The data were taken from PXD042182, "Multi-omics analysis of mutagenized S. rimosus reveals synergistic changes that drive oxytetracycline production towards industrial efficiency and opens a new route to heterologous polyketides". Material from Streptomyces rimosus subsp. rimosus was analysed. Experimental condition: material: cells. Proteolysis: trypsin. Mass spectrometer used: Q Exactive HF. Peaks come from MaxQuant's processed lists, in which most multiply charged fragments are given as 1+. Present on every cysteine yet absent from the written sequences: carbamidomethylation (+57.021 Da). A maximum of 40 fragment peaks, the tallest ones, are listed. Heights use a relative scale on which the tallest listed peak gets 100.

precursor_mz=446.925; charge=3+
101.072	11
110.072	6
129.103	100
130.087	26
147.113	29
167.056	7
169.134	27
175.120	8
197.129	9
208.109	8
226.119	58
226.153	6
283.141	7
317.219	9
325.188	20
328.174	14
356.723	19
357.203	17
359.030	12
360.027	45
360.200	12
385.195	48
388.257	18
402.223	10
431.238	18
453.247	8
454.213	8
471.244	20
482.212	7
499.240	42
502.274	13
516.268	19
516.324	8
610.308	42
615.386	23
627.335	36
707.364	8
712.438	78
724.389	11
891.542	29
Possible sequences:
* RGGGGNKPVQAGLK - 99%
Monoisotopic mass: 1337.7528 Da
Explained intensity: 69%
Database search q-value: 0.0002
Protein: F420-dependent glucose-6-phosphate dehydrogenase (fgd4, A0ABY3YWL5)
Neutral mass: 1337.753 Da
Residues the ladder does not order: R1-G4, V9-Q10, G12-L13
What each peak is: 129.10 y1-H2O | 712.44 y7 | 385.20 b5 | 499.24 b6 | 610.31 b7-NH3 | 627.34 b7 | 147.11 y1 | 169.13 internal PV-CO | 130.09 y1-NH3 | 615.39 y6 | 471.24 a6 | 325.19 internal PVQ | 356.72 y7++ | 388.26 y4 | 357.20 a5 | 328.17 b4 | 101.07 imm. Q | 724.39 b8 | 317.22 y3 | 197.13 internal PV | 453.25 internal PVQAG | 707.36 b8-NH3 | 482.21 b6-NH3